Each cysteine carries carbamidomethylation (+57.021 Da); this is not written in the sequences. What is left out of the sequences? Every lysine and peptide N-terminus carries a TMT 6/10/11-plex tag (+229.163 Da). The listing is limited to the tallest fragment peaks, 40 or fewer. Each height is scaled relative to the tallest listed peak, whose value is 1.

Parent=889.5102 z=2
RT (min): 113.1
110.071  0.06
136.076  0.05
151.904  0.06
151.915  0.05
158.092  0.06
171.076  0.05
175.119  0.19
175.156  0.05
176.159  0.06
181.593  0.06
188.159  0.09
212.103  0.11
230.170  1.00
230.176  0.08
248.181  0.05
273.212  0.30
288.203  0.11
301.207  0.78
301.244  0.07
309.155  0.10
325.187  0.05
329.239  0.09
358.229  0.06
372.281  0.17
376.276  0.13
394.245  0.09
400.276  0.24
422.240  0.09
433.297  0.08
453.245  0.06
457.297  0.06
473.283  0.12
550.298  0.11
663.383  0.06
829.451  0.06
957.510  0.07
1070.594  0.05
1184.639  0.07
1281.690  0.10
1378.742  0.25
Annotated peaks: 158.092 = y1-NH3 | 175.119 = y1 | 212.103 = internal PN | 230.170 = whole tag | 273.212 = a1 | 288.203 = y2 | 301.207 = b1 | 309.155 = internal PPN | 325.187 = internal PNL | 372.281 = a2 | 400.276 = b2 | 422.240 = internal PPNL | 453.245 = internal PNLQ | 473.283 = y4 | 550.298 = internal PPNLQ | 663.383 = internal PPNLQL | 829.451 = y7 | 957.510 = y8 | 1070.594 = y9 | 1184.639 = y10 | 1281.690 = y11 | 1378.742 = y12
Top hit: AVPPNLQLNEQGLR [secure]
Monoisotopic mass: 1777.0049 Da | Error: +0.5 ppm | Share of listed intensity explained: 77% | Backbone bonds with an ion: 10 of 13 | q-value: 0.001 | Cleavage: one end was not made by the enzyme | Order not fixed by the main ion series: L8-E10, Q11-G12

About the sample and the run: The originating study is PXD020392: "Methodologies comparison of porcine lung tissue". Sample species: Sus scrofa domesticus. The study compares lung proteomes of control pigs and pigs that breathed hydrogen sulfide, using this as a test case for MS2, SPS-MS3 and real-time-search MS3 acquisition of TMT-labelled peptides. All conditions are pooled in one TMT 11-plex, so each run holds a mix of control and H2S samples and differs only in acquisition method. Experimental condition: material: lung tissue; tmt mix: control and hydrogen sulfide inhalation lung samples; fraction: fraction 4. Peptides were produced with trypsin as the protease. The peptide ions were fragmented by HCD; the mass spectrometer was Orbitrap Fusion Lumos.